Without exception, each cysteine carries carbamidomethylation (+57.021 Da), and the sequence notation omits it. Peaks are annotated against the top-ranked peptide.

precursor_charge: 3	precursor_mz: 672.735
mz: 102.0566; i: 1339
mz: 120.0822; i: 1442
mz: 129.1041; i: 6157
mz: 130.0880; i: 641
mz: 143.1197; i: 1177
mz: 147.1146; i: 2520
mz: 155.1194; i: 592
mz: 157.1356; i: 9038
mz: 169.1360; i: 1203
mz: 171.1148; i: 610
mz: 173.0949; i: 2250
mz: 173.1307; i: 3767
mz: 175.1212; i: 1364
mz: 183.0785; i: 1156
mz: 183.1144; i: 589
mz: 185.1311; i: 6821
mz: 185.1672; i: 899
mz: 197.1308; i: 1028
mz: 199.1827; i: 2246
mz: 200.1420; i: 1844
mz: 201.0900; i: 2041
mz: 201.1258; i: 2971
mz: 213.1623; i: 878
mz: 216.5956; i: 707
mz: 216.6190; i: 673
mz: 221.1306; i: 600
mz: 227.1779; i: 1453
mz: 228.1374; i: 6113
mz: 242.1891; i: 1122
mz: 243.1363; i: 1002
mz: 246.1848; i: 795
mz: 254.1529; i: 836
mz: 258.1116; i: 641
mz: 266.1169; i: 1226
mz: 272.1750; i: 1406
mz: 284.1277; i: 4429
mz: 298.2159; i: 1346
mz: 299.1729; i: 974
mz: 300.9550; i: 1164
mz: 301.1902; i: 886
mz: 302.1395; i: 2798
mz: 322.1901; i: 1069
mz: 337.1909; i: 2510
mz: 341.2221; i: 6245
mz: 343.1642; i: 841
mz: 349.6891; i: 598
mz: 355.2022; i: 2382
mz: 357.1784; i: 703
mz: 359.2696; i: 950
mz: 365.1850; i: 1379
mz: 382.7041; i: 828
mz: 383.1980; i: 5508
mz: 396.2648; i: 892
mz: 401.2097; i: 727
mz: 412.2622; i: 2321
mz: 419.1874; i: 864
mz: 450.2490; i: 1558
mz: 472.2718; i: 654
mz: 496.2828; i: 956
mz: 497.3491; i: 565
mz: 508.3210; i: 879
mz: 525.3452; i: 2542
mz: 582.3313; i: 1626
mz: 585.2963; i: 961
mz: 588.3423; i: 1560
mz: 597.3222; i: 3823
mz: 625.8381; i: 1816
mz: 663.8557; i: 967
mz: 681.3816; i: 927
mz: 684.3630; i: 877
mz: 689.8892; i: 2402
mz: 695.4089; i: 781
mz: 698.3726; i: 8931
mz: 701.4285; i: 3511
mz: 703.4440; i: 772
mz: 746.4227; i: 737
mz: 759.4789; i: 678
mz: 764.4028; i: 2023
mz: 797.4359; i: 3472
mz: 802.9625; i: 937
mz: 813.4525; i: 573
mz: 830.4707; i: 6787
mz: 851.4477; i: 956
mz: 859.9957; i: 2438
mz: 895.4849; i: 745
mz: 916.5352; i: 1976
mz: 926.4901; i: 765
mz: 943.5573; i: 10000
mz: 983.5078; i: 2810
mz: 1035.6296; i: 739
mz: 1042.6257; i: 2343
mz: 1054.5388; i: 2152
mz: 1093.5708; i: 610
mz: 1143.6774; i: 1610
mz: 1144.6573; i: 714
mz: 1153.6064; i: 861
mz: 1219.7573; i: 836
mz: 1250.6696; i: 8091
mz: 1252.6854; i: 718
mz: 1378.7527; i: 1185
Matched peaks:
102.0566,imm E
120.0822,imm F
157.1356,a(2)
175.1212,y(1)
185.1311,b(2)
228.1374,VAG internal
258.1116,AGE internal
298.2159,b(3)
322.1901,y(2)
341.2221,IIN internal
349.6891,y(5)++
357.1784,VAGE internal
396.2648,KPVA internal
412.2622,b(4)
450.2490,y(3)
497.3491,a(5)
508.3210,b(5)-NH3
525.3452,b(5)
597.3222,y(4)
625.8381,y(11)++
681.3816,y(12)-NH3++
689.8892,y(12)++
698.3726,y(5)
701.4285,b(14)-H2O++
746.4227,y(13)++
797.4359,y(6)
802.9625,y(14)++
859.9957,y(15)++
916.5352,y(16)++
926.4901,y(7)
983.5078,y(8)
1054.5388,y(9)
1153.6064,y(10)
1219.7573,b(12)
1250.6696,y(11)
1378.7527,y(12)
Call: AIINLIKPVAGEVTFQFR (0.99)
PTMs: none | Chemical formula: C95H154N24O24 | Cleavages seen: 16 of 17 | Observed mass: 2015.183 Da

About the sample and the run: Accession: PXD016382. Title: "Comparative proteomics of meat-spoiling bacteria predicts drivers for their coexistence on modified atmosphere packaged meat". Experimental condition: material: bacterial cells; medium: meat simulation medium; time: exponential growth phase. Digestion protease: trypsin. MS/MS on Q Exactive HF-X, fragmentation by HCD.